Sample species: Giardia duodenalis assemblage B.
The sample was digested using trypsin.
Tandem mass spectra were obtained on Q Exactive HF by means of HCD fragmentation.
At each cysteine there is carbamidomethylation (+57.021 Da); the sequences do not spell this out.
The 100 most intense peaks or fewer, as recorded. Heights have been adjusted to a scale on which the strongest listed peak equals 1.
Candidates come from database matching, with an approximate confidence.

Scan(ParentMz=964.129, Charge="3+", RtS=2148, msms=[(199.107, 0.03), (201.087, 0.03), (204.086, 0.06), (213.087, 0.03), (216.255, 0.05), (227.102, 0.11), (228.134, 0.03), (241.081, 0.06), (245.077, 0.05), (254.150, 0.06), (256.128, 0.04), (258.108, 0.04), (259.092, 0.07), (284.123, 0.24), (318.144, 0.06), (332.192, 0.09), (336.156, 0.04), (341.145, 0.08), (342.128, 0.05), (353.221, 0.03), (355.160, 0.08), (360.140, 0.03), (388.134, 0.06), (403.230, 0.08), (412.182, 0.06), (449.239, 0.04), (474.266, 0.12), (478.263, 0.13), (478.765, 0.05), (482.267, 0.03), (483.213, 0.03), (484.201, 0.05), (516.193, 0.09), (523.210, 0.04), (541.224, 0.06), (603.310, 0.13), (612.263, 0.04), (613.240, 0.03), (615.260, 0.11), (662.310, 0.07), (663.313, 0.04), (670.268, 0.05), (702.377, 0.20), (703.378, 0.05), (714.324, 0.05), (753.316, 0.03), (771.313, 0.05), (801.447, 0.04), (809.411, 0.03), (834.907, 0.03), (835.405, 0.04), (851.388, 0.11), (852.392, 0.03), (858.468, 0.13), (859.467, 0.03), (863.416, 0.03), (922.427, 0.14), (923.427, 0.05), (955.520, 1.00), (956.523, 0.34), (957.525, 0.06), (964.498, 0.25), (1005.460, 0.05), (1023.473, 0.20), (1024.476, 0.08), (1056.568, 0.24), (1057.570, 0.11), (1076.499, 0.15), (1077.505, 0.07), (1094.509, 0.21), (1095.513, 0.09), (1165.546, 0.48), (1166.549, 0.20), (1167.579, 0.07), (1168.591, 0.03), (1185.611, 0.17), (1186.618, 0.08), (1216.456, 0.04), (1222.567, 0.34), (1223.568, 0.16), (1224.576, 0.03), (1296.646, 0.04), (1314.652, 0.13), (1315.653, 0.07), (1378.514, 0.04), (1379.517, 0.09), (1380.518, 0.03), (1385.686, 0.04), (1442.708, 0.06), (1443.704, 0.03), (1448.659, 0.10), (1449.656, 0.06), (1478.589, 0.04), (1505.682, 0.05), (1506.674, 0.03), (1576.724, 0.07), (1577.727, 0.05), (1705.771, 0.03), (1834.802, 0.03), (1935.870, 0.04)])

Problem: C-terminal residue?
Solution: Lysine, symbol K.

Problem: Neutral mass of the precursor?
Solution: Neutral mass: 2889.365 Da; formula: (m/z − 1.00728) × 3.

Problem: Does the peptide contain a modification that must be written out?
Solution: Yep: acetylation on the N-terminus.

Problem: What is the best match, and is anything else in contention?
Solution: [Acetyl]-TDEQVVHATAAGPEGAEETPGVVEAAGGAK
How sure: very high
Close rivals: -

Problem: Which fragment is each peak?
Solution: int TP 199.107, int AE 201.087, int PE 227.102, int QV 228.134, b2-H2O+ 241.081, int DE 245.077, int PGV 254.150, int TPG 256.128, int EQ 258.108, b2+ 259.092, int GPE 284.123, y4+ 332.192, int GPEG 341.145, int PGVV 353.221, int AGPE 355.160, a3+ 360.140, b3+ 388.134, y5+ 403.230, y6+ 474.266, y11++ 478.263, y11++ isotope 478.765, int PEGAE 484.201, b4+ 516.193, y7+ 603.310, b5+ 615.260, y8+ 702.377, y8+ isotope 703.378, b6+ 714.324, y9+ 801.447, y18++ 834.907, y18++ isotope 835.405, b7+ 851.388, b7+ isotope 852.392, y10+ 858.468, y10+ isotope 859.467, y19++ 863.416, b8+ 922.427, b8+ isotope 923.427, y11+ 955.520, y11+ isotope 956.523, y11+ 2nd isotope 957.525, b9-H2O+ 1005.460, b9+ 1023.473, b9+ isotope 1024.476, y12+ 1056.568, y12+ isotope 1057.570, b10-H2O+ 1076.499, b10-H2O+ isotope 1077.505, b10+ 1094.509, b10+ isotope 1095.513, b11+ 1165.546, b11+ isotope 1166.549, y13+ 1185.611, y13+ isotope 1186.618, b12+ 1222.567, b12+ isotope 1223.568, b12+ 2nd isotope 1224.576, y14-H2O+ 1296.646, y14+ 1314.652, y14+ isotope 1315.653, y15+ 1385.686, y16+ 1442.708, y16+ isotope 1443.704, b14+ 1448.659, b14+ isotope 1449.656, b15+ 1505.682, b15+ isotope 1506.674, b16+ 1576.724, b16+ isotope 1577.727, b17+ 1705.771, b18+ 1834.802, b19+ 1935.870

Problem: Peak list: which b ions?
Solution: b2, b3, b4, b5, b6, b7, b8, b9, b10, b11, b12, b14, b15, b16, b17, b18 and b19.

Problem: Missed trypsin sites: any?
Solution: No missed cleavages.

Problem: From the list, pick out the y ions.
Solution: y4, y5, y6, y7, y8, y9, y10, y11, y12, y13, y14, y15, y16, y18 and y19.